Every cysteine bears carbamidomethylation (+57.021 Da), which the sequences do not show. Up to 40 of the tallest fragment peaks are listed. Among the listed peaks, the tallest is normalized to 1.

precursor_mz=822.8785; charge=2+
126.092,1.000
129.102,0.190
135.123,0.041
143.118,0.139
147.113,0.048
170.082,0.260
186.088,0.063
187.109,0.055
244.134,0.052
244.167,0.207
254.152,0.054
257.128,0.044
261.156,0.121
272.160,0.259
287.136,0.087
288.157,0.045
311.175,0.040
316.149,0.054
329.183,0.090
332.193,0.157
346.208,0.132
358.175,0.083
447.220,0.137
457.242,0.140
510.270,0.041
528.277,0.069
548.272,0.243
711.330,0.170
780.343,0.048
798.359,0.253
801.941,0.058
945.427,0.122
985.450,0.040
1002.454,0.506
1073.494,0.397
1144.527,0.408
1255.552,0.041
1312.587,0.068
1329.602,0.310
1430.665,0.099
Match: K[Malonyl]TGQAAGFSYTDANK (near certain, 99%)
Modified residues: malonylation on K1
Formula: C70H105N19O27
Explained intensity: 58%
Backbone bonds with an ion: 13 of 14
Precursor neutral mass: 1643.742 Da
Order not fixed by the main ion series: G3-Q4
Fragment ions: y_1-H2O at 129.102, y_1 at 147.113, int. GQ at 186.088, a_1 at 187.109, y_2 at 261.156, int. TGQ at 287.136, a_2 at 288.157, b_2 at 316.149, y_3 at 332.193, int. TGQA at 358.175, y_4 at 447.220, y_5 at 548.272, y_6 at 711.330, y_7-H2O at 780.343, y_7 at 798.359, y_8 at 945.427, y_9 at 1002.454, y_10 at 1073.494, y_11 at 1144.527, y_12-NH3 at 1255.552, y_13-NH3 at 1312.587, y_13 at 1329.602, y_14 at 1430.665

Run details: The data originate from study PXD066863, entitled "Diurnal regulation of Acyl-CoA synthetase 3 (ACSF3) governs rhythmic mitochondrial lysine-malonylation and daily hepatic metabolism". The sample derives from Mus musculus. Experimental condition: material: liver; genotype: Acsf3 knockdown (sh-Acsf3); time: 21 hour; extract: anti-malonyl-lysine antibody enrichment; spike-in: heavy SILAC liver reference mix. Peptides were generated by digestion with trypsin. Spectra were recorded on Orbitrap Exploris 480 using HCD fragmentation.